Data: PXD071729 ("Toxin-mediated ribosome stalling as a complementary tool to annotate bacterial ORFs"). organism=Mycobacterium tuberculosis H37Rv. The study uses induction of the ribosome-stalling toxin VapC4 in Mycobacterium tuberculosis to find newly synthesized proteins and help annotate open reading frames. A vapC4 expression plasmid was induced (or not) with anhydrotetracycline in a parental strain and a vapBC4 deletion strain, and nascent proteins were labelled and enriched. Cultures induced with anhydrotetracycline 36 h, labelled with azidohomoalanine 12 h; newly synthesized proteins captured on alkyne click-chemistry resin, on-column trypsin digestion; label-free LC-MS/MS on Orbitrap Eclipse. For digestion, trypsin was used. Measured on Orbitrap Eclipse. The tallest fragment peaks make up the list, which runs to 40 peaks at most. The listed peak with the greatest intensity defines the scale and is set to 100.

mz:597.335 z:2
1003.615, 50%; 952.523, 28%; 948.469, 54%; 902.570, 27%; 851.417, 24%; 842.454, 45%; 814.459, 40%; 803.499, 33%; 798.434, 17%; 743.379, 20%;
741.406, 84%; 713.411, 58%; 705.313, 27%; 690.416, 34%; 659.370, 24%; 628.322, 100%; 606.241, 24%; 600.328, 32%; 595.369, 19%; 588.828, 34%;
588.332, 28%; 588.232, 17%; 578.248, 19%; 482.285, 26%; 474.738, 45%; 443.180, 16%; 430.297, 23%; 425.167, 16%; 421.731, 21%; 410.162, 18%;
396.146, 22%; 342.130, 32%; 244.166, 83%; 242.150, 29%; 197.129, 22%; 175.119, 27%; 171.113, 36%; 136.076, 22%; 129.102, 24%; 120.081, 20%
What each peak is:
175.119  y1 +R
482.285  y4 +HAV
595.369  y5 +L
952.523  y8 +DEL
242.150  b2 +QL
588.332  precursor-H2O++
588.828  precursor-NH3++
Hits:
1. QLDELLHAVR	0.90
Chemical formula: C52H88N16O16
Matched intensity: 14%
Source protein: Alanine racemase (alr, P9WQA9)
Species: Mycobacterium tuberculosis
Observed mass: 1192.655 Da
Stretches of unproven order: Q1-L2, D3-L5, H7-V9
Another precursor seems to contribute: LGAAMGADVTVLSQSLKK, charge 3, m/z 597.00; its peaks: b2 171.113, y6 690.416, y7 803.499, y8 902.570, y9 1003.615